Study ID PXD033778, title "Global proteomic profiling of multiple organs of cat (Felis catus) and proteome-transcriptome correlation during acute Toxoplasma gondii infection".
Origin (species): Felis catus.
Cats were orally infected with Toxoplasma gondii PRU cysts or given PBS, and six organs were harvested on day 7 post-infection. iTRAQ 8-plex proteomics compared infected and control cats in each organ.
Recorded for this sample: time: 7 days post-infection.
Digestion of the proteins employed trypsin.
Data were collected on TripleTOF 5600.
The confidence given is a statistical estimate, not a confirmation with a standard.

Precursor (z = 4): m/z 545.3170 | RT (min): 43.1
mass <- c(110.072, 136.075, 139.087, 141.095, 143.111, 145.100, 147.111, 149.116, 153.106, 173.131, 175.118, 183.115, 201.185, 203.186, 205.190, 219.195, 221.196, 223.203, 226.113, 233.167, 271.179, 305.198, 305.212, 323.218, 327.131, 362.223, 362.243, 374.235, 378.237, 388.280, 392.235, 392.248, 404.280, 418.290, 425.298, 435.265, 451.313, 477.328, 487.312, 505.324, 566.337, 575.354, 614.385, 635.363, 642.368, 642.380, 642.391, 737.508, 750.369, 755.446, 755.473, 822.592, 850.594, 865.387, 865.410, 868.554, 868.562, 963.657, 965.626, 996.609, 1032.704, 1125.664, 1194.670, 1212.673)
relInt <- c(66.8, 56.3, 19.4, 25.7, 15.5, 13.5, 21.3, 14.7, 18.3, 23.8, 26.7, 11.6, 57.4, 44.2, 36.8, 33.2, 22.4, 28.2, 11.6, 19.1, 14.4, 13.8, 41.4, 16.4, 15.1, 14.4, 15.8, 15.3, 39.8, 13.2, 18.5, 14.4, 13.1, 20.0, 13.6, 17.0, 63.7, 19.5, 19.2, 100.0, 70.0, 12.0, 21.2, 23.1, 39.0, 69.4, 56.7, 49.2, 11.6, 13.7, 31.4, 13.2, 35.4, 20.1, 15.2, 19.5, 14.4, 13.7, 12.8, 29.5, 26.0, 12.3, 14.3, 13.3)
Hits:
  [iTRAQ8plex]-SLHLIQESLSSIDK[iTRAQ8plex]	0.99
Modifications: an iTRAQ 8-plex tag on the N-terminus and an iTRAQ 8-plex tag on K14
Calculated monoisotopic mass: 2177.2517 Da
Explained intensity: 37%
Cleavages seen: 10 of 13
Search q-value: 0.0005
Protein: Dystrophin (DMD, A0ABI7Z5W7)
Precursor neutral mass: 2177.239 Da
Residues the ladder does not order: L9-I12
What each peak is: {"y1": 451.313, "y2": 566.337, "b1": 392.248, "b2": 505.324, "b3": 642.391, "b4": 755.473, "b4²⁺": 378.237, "b5": 868.554, "b6": 996.609, "b7": 1125.664, "b8": 1212.673, "b2-H2O": 487.312, "b8-H2O": 1194.670, "a2": 477.328, "a3": 614.385, "Imm-H": 110.072, "cleaved tag": 305.212}